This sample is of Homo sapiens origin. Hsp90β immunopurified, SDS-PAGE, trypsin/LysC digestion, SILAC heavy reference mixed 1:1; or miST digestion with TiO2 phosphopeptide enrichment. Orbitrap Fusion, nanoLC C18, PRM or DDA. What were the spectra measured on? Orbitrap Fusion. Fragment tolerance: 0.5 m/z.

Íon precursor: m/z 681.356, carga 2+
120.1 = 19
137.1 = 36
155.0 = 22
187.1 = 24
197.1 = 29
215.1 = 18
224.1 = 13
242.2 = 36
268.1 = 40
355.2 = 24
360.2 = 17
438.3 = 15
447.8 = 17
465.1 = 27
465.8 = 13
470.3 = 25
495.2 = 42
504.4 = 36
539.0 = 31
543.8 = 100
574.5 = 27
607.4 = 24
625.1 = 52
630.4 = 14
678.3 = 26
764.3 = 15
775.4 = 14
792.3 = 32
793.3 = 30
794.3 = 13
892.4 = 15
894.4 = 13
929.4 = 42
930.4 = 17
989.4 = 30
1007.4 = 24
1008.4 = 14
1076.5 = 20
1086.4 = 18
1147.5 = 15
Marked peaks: 155.0 = y1 | 242.2 = y2 | 355.2 = y3 | 470.3 = y4 | 607.4 = y5 | 678.3 = y6 | 792.3 = y7 | 929.4 = y8 | 465.1 = y8++ | 1076.5 = y9 | 539.0 = y9++ | 1147.5 = y10 | 574.5 = y10++ | 625.1 = y11++ | 215.1 = b2 | 892.4 = b8 | 1007.4 = b9 | 504.4 = b9++ | 137.1 = y1-H2O | 224.1 = y2-H2O | 775.4 = y7-NH3 | 197.1 = b2-H2O | 268.1 = b3-H2O | 989.4 = b9-H2O | 187.1 = a2 | 120.1 = immonium F | 930.4 = y8 isotope | 1008.4 = b9 isotope
Putative peptide: ITAFHNAHDLSK[+8.0142]
ID confidence: high
Elemental formula: C54[13C]6H92N16[15N]2O18; Theoretical neutral mass: 1360.6979 Da; Bond coverage: 11 of 11